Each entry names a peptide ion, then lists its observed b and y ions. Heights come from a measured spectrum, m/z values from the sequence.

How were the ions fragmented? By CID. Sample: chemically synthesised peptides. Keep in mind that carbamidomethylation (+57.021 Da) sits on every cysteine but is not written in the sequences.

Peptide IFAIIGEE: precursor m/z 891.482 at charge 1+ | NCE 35
261.160 <0.02> <b2+>
332.197 <0.17> <b3+>
334.124 <0.02> <y3+>
445.281 <0.39> <b4+>
447.209 <0.25> <y4+>
558.365 <0.57> <b5+>
560.293 <0.20> <y5+>
615.386 <0.20> <b6+>
631.330 <0.56> <y6+>
744.429 <1.00> <b7+>
778.398 <0.12> <y7+>

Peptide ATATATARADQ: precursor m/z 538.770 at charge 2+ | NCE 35
173.092 <0.04> <b2+>
244.129 <0.05> <b3+>
262.103 <0.13> <y2+>
280.643 <0.29> <y5++>
331.167 <0.05> <y6++>
333.140 <0.05> <y3+>
345.177 <0.22> <b4+>
416.214 <0.27> <b5+>
417.209 <0.07> <y8++>
452.728 <0.22> <y9++>
465.736 <0.13> <b10++>
489.242 <0.47> <y4+>
503.252 <0.35> <y10++>
517.262 <0.40> <b6+>
560.279 <0.33> <y5+>
588.299 <0.09> <b7+>
661.326 <1.00> <y6+>
732.363 <0.44> <y7+>
744.400 <0.22> <b8+>
815.437 <0.24> <b9+>
833.411 <0.27> <y8+>
904.448 <0.24> <y9+>
930.464 <0.44> <b10+>

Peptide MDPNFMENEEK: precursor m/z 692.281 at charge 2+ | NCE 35
247.075 <0.01> <b2+>
519.241 <0.02> <y4+>
569.248 <1.00> <y9++>
605.239 <0.04> <b5+>
626.761 <0.02> <y10++>
648.284 <0.04> <y5+>
736.279 <0.02> <b6+>
779.324 <0.07> <y6+>
865.322 <0.01> <b7+>
926.392 <0.04> <y7+>
1040.435 <0.02> <y8+>
1137.488 <0.09> <y9+>

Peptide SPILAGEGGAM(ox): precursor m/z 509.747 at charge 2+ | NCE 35
166.053 <0.24> <y1+>
185.092 <0.04> <b2+>
237.090 <0.07> <y2+>
294.112 <0.04> <y3+>
298.176 <0.16> <b3+>
351.133 <0.40> <y4+>
411.260 <0.34> <b4+>
480.176 <0.06> <y5+>
482.297 <1.00> <b5+>
537.197 <0.83> <y6+>
539.319 <0.04> <b6+>
608.234 <0.38> <y7+>
668.361 <0.48> <b7+>
721.319 <0.26> <y8+>
725.383 <0.06> <b8+>
782.404 <0.06> <b9+>
834.403 <0.11> <y9+>
853.441 <0.48> <b10+>